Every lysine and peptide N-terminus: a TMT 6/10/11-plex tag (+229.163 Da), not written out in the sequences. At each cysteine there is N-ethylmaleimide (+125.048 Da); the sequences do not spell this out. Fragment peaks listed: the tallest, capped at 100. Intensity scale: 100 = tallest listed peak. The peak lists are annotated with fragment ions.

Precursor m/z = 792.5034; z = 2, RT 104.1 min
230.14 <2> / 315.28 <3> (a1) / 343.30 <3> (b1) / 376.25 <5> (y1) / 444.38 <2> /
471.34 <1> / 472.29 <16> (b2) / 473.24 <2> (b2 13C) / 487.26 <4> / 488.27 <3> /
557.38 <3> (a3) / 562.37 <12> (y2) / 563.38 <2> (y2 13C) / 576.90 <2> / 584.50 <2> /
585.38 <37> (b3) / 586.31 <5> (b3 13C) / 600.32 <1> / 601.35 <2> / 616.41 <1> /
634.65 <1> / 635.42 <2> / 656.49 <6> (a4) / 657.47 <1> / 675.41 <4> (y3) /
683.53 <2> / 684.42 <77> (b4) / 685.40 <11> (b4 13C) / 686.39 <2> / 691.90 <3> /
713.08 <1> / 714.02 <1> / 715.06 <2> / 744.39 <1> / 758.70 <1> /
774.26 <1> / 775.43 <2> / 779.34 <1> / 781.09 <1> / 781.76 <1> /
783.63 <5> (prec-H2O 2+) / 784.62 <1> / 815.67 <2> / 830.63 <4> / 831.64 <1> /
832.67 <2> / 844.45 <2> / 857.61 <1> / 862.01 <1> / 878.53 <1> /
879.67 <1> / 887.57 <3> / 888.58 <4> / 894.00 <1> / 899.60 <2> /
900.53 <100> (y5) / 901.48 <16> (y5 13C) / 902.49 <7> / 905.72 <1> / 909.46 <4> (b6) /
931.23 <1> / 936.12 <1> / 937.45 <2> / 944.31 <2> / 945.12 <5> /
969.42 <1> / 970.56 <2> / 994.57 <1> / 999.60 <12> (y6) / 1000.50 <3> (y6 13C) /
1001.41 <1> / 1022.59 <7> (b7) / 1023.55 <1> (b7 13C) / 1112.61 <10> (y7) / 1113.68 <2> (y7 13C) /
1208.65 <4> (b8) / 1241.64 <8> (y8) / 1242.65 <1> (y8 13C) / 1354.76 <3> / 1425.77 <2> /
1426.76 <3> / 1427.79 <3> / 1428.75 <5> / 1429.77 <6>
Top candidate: LELVPQIWK
Match confidence: 0.99
Modified residues: only the fixed ones | Chemical formula: C71[13C]8H128N14[15N]2O17 | Precursor mass error: +4.4 ppm | Cleavages seen: 7 of 8 | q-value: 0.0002 | Protein match: Small ribosomal subunit protein mS39 (Ptcd3, Q14C51) | Species: Mus musculus | Neutral mass: 1582.992 Da | Order taken from the database: P5-Q6

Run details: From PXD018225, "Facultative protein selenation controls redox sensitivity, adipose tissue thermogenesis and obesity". This one is from Mus musculus. Proteins were proteolysed with trypsin. Setup: LTQ Orbitrap Velos, CID. MS2 resolution: low (0.5 m/z tolerance).